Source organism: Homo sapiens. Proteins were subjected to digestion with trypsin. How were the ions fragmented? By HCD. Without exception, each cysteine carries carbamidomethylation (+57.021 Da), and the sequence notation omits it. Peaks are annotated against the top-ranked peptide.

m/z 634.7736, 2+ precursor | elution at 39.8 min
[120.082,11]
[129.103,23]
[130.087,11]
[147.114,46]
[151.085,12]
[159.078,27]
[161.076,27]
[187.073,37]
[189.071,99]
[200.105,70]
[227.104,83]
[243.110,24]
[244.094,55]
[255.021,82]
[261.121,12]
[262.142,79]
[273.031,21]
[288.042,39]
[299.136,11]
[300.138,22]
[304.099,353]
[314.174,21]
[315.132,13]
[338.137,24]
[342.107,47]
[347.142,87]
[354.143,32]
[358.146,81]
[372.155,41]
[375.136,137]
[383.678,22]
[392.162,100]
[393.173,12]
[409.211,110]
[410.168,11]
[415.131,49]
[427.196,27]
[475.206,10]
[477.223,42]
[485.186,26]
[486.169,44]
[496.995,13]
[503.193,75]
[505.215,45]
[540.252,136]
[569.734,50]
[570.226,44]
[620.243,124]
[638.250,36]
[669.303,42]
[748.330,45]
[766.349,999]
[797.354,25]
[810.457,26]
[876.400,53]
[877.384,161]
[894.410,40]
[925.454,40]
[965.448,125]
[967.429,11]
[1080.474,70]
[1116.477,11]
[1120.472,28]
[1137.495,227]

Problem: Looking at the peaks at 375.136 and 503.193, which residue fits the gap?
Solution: gap=128.057; residue=glutamine (Q); residue mass=128.059

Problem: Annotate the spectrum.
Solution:
766.349,y6
304.099,b3
1137.495,y10
877.384,y7-NH3
375.136,b4
540.252,y4
965.448,y8
620.243,int PEMFD
409.211,y3
189.071,b2
347.142,a4
227.104,int PE
358.146,int PEM
262.142,y2
503.193,b5
1080.474,y9
200.105,int AQ
244.094,int GDA
876.400,y7-H2O
147.114,y1
505.215,int PEMF
486.169,b5-NH3
372.155,int GDAQ
894.410,y7
187.073,int DA
1120.472,y10-NH3
159.078,int DA-CO
161.076,a2
485.186,b5-H2O
129.103,y1-H2O
383.678,y6++
315.132,int DAQ
130.087,y1-NH3
120.082,immonium F

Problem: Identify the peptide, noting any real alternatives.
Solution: MGDAQPEMFDK (0.99)

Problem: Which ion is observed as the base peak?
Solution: The ion at m/z 766.349 is y6, corresponding to the last 6 residues (PEMFDK), charge 1+.

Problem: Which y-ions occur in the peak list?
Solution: y1, y2, y3, y4, y6, y7, y8, y9 and y10.

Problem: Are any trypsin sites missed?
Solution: It has none.